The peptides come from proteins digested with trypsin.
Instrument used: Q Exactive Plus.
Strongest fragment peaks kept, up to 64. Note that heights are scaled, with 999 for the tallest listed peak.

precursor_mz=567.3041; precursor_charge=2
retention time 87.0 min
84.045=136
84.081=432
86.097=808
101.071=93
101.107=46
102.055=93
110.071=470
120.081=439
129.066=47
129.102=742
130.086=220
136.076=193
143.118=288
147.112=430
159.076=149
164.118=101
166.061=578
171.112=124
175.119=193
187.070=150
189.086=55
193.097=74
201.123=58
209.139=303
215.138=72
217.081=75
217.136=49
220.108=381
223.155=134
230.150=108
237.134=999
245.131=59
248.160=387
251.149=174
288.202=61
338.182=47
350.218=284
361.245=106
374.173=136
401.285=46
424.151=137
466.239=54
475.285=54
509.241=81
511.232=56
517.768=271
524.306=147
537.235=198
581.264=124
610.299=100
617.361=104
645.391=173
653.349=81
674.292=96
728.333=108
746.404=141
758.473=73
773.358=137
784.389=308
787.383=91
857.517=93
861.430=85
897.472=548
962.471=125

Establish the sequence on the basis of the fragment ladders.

A precursor at m/z 567.3041 with charge 2+ means a neutral mass of 1132.594 Da.

y ions in order from the C-terminus, measured from water plus a proton (19.018):
y1 147.112: +128.094 = K
y2 248.160: +101.048 = T
y3 361.245: +113.085 = L/I
y4 524.306: +163.061 = Y
y5 653.349: +129.043 = E
y6 784.389: +131.040 = M
y7 897.472: +113.083 = L/I
Last y -> MH+ (whole peptide): 236.13 = maybe H + V; order not shown

Start at 1.007 (a proton) and follow the b series from the N-terminus:
b2 237.134: +236.127 = maybe H + V; order not shown
b3 350.218: +113.084 = L/I
b5 610.299: +260.081 = maybe E + M; order not shown
b6 773.358: +163.059 = Y
MH+ - H2O - last b ion: 342.23 = residues left unassigned

Sequence with mass gaps: [236.127 Da]LMEYLTK. I and L are not distinguished.

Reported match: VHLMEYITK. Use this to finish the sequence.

236.127 = VH (calculated 236.127)
The peptide's calculated mass is 1132.595 Da.

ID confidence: almost certain, 99%
Peaks accounted for:
m/z 84.045: imm(E-18)
m/z 84.081: imm(K-17)
m/z 86.097: imm(L/I)
m/z 101.107: imm(K)
m/z 102.055: imm(E)
m/z 110.071: imm(H)
m/z 129.102: y1-18
m/z 130.086: y1-17
m/z 136.076: imm(Y)
m/z 147.112: y1
m/z 209.139: a2
m/z 215.138: int IT
m/z 217.136: int LM-28
m/z 223.155: int HL-28
m/z 230.150: y2-18
m/z 237.134: b2
m/z 245.131: int LM
m/z 248.160: y2
m/z 251.149: int HL
m/z 350.218: b3
m/z 361.245: y3
m/z 374.173: int LME
m/z 424.151: int MEY
m/z 511.232: int HLME
m/z 517.768: y8^2+
m/z 524.306: y4
m/z 537.235: int LMEY
m/z 610.299: b5
m/z 653.349: y5
m/z 773.358: b6
m/z 784.389: y6
m/z 897.472: y7